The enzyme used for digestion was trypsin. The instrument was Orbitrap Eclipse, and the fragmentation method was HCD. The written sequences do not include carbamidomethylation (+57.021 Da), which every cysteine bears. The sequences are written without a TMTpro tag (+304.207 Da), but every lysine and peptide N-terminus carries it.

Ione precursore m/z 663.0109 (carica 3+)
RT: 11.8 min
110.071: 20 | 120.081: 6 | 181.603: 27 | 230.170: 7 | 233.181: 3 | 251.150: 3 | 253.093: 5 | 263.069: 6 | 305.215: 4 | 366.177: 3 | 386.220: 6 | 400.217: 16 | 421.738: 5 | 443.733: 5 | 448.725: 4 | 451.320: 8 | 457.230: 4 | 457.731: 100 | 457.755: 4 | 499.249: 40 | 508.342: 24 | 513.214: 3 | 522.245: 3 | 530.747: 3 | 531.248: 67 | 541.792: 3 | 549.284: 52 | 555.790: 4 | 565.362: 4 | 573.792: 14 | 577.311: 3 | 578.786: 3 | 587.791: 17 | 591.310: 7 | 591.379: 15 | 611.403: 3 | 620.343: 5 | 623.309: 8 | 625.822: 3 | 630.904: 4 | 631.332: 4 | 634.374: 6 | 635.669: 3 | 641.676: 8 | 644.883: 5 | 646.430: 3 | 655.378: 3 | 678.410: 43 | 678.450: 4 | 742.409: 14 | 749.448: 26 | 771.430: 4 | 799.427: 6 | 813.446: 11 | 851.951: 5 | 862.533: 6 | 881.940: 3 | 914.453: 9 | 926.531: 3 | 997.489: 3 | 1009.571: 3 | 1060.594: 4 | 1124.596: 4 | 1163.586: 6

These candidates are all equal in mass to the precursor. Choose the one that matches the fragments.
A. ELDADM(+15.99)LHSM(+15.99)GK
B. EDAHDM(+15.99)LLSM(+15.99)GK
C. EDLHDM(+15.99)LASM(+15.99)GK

Answer: C, EDLHDM(+15.99)LASM(+15.99)GK.

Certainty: high
Annotated peaks:
y(1) 451.320
y(2) 508.342
y(3) 655.378
y(4) 742.409
y(5) 813.446
y(6) 926.531
b(2) 549.284
b(4) 799.427
b(4)(2+) 400.217
b(5) 914.453
b(5)(2+) 457.731
b(6)(2+) 531.248
b(7)(2+) 587.791
b(8)(2+) 623.309
y(3)-64 591.379
y(4)-64 678.410
y(5)-64 749.448
y(6)-64 862.533
y(7)-64 1009.571
y(8)-64 1124.596
b(5)-18(2+) 448.725
b(6)-64 997.489
b(6)-18(2+) 522.245
b(7)-18(2+) 578.786
a(3) 634.374
a(4) 771.430
precursor-64(3+) 641.676
internal LH 251.150
internal HD 253.093
internal DM(+15.99) 263.069
internal DLH 366.177
internal LHDM(+15.99) 513.214
immonium H 110.071
cleaved tag 305.215